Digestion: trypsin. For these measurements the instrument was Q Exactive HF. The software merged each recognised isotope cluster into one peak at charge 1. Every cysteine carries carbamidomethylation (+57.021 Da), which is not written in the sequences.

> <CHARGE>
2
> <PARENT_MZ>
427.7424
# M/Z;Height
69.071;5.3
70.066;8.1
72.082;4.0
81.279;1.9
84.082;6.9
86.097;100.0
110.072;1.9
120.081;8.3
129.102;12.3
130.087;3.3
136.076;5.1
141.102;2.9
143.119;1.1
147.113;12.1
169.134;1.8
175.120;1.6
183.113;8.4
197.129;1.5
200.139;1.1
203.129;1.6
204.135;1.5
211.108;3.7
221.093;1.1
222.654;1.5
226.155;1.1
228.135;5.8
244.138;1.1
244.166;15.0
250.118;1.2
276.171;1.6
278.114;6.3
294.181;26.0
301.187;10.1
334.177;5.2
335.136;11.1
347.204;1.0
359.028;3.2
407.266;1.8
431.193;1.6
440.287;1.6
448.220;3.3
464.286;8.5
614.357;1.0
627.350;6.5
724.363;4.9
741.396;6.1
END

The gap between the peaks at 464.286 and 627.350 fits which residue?
That is a gap of 163.064, so it matches tyrosine (Y) (residue mass 163.063).

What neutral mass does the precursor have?
853.470 Da, which is the difference m/z − 1.00728 multiplied by 2.

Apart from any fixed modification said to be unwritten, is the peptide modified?
Nope.

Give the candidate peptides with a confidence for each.
INYGIFK
How sure: 99%

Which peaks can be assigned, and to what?
immonium K-NH3 = 84.082; immonium L/I = 86.097; immonium F = 120.081; y1-H2O = 129.102; y1-NH3 = 130.087; immonium Y = 136.076; y1 = 147.113; a2 = 200.139; b2-NH3 = 211.108; internal-YG = 221.093; b2 = 228.135; internal-NY-CO = 250.118; y2-H2O = 276.171; internal-NY = 278.114; y2 = 294.181; internal-YGI = 334.177; internal-NYG = 335.136; y3 = 407.266; b4-NH3 = 431.193; b4 = 448.220; y4 = 464.286; y5 = 627.350; y6-NH3 = 724.363; y6 = 741.396

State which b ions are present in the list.
b2 and b4.

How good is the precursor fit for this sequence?
The theoretical value, m/z 427.7422, yields a relative error of +0.5 ppm.

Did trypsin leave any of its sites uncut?
None.

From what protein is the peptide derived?
leucine--tRNA ligase (VDGE_07663, A0A444S4N3), residues 409 to 415; the same sequence is also encoded elsewhere (other genes: 1).